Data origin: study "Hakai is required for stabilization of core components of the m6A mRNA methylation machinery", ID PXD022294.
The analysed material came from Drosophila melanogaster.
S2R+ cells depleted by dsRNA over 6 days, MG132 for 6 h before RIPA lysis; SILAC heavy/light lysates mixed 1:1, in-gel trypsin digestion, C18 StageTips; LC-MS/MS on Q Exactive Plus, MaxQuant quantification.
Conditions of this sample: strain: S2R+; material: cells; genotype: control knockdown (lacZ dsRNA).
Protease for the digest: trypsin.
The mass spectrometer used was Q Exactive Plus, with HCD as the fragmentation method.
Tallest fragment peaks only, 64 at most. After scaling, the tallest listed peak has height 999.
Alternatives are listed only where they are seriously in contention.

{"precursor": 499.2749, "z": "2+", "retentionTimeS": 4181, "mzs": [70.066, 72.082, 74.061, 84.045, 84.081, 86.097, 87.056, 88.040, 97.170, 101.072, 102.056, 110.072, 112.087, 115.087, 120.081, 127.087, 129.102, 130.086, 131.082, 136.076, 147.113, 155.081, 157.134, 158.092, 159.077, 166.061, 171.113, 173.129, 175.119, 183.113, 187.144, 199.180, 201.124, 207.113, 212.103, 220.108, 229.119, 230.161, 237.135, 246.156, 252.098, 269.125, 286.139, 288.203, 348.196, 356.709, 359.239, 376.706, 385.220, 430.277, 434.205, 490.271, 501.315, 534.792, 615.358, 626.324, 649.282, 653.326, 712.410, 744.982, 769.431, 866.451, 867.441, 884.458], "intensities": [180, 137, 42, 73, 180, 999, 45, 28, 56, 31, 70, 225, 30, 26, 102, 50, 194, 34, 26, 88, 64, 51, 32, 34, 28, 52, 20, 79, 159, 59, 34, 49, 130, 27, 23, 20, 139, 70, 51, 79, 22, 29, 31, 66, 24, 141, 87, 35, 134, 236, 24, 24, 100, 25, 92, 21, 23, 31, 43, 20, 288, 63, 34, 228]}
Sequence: IDGPNAALAR 99%
Modifications: none
Precursor mass error: +0.0 ppm
Backbone bonds with an ion: 9 of 9
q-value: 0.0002
Order not fixed by the main ion series: none
Fragment matches: immonium P at 70.066, immonium L/I at 86.097, immonium N at 87.056, immonium D at 88.040, immonium R-NH3 at 112.087, GP-CO internal at 127.087, GP internal at 155.081, y1-NH3+ at 158.092, y1+ at 175.119, a2+ at 201.124, PN internal at 212.103, b2+ at 229.119, y2+ at 246.156, GPN internal at 269.125, b3+ at 286.139, y7-NH3++ at 348.196, y7++ at 356.709, y3+ at 359.239, y8-NH3++ at 376.706, y8++ at 385.220, y4+ at 430.277, precursor-H2O++ at 490.271, y5+ at 501.315, y6+ at 615.358, y7+ at 712.410, y8+ at 769.431, y9-H2O+ at 866.451, y9-NH3+ at 867.441, y9+ at 884.458